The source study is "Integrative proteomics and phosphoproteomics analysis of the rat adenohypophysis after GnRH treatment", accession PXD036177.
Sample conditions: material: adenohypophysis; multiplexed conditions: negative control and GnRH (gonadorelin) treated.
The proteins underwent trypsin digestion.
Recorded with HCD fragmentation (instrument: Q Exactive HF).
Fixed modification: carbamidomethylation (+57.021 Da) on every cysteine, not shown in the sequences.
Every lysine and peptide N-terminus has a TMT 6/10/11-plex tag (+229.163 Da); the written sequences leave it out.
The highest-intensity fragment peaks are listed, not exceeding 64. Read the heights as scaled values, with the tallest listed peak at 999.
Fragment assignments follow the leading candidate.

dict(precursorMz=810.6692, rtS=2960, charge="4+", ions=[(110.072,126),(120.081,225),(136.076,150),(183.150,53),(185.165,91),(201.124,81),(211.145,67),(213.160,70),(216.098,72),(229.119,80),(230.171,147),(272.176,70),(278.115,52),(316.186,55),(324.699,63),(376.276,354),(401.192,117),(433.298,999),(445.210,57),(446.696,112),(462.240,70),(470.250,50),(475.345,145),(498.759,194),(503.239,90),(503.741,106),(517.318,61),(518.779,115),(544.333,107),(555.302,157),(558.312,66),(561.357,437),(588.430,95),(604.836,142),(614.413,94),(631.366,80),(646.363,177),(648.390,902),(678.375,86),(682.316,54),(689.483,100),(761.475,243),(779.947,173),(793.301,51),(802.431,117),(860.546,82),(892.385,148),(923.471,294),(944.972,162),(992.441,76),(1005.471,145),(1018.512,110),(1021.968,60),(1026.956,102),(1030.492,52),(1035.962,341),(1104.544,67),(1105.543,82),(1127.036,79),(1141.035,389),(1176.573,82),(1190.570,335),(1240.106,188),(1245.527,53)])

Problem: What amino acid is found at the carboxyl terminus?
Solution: Lysine, i.e. K.

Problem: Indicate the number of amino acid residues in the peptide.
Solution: 25 residues.

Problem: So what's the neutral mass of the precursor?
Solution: With 1.00728 as the proton mass, (m/z − 1.00728) × 4 = 3238.648 Da.

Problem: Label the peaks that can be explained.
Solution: y1 +K (376.28), y2 +G (433.30), y3 +Q (561.36), y4 +S (648.39), y4^2+ (324.70), y5 +I (761.48), y6 +V (860.55), b3 +STV (517.32), b4 +E (646.36), b6 +YN (923.47), b15^2+ (992.44), b16^2+ +S (1035.96), b18^2+ +PL (1141.04), b19^2+ +V (1190.57), b20^2+ +V (1240.11), y3-NH3 (544.33), y4-NH3 (631.37), y4-NH3^2+ (316.19), b16-H2O^2+ (1026.96), internal PL-CO (183.15), internal LV-CO (185.17), internal TV (201.12), internal PL (211.15), internal LV (213.16), internal SQ (216.10), internal VE (229.12), internal YN (278.12), H immonium (110.07), F immonium (120.08), Y immonium (136.08), cleaved tag (230.17)

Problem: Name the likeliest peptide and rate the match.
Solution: STVEYNIFEGMECHGSPLVVISQGK
Est. probability: 0.99

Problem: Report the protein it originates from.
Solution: Dihydropyrimidinase-related protein 1 (Crmp1, Q62950), residues 427 to 451.

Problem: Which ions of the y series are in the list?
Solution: y1, y2, y3, y4, y5 and y6.

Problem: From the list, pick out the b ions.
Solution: b3, b4, b6, b15, b16, b18, b19 and b20.